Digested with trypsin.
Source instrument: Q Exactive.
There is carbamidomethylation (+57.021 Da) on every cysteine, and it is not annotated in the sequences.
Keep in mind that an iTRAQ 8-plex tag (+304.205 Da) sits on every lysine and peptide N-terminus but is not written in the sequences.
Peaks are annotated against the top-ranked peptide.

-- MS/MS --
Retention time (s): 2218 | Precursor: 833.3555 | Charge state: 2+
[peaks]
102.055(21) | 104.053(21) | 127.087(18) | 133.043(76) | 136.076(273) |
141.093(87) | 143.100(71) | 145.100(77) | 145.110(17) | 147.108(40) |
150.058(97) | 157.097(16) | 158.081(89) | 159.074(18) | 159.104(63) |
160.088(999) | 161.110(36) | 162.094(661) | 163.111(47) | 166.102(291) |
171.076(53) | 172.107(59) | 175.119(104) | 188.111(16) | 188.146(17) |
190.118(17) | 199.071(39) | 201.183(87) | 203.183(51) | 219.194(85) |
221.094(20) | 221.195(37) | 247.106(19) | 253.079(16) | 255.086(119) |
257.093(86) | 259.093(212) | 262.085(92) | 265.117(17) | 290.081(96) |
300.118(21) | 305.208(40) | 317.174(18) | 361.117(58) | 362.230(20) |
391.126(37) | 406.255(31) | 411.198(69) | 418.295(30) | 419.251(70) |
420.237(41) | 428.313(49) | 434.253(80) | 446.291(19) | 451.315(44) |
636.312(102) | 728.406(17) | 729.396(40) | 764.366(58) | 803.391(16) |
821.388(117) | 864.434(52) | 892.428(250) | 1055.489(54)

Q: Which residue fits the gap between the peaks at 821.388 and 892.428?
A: For a gap of 71.040, the match is alanine (A), with residue mass 71.037.

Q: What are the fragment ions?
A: {"y(1)": 150.058, "y(2)": 221.094, "b(1)": 434.253, "b(3)": 636.312, "b(4)": 764.366, "b(5)": 821.388, "b(6)": 892.428, "b(7)": 1055.489, "a(1)": 406.255, "a(6)": 864.434, "imm(E)": 102.055, "imm(M)": 104.053, "imm(C(cam))": 133.043, "imm(Y)": 136.076}

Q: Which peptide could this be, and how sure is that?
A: ESDQGAYTCEAM
Confidence: 0.99